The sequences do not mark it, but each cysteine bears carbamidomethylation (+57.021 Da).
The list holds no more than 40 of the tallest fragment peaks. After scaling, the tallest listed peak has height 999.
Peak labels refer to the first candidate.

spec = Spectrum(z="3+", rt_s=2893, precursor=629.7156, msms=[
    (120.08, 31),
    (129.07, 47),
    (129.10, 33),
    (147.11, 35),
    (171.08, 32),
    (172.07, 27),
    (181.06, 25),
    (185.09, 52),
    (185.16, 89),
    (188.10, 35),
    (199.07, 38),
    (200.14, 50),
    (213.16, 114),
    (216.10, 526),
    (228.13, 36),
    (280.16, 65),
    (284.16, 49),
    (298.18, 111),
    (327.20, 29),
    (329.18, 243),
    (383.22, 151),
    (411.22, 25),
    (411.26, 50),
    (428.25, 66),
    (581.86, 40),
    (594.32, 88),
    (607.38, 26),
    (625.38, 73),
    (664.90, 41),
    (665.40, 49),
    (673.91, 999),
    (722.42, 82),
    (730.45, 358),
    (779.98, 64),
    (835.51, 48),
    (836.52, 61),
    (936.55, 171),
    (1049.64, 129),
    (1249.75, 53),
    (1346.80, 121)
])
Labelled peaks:
ion	m/z
y1 +K	147.11
y5	594.32
y6 +K	722.42
y7 +L	835.51
y8 +T	936.55
y9 +I	1049.64
y10++ +I	581.86
y11 +S	1249.75
y11++	625.38
y12 +P	1346.80
y12++	673.91
b2 +LV	213.16
y1-H2O	129.10
y12-H2O++	664.90
y12-NH3++	665.40
a2	185.16
int GN	172.07
int PS	185.09
int IN-CO	200.14
int IN	228.13
int PSI-H2O	280.16
int PSI	298.18
int TIN	329.18
int PSII	411.26
int VTIN	428.25
Putative IDs: {"LVTINPSIITLKYGNLK": "90%", "LVTNIPSIITLKYGNLK": "5%"}
The peaks leave doubt about the order of one residue pair.
Modifications: none | Chemical formula: C88H151N21O24 | Calculated monoisotopic mass: 1886.1241 Da | Precursor mass error: +0.5 ppm | Matched intensity: 66% | Neutral mass: 1886.125 Da | Cleavage: one end was not made by the enzyme

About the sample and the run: Acquired on Orbitrap Fusion ETD with HCD. The sample consists of synthetic peptides.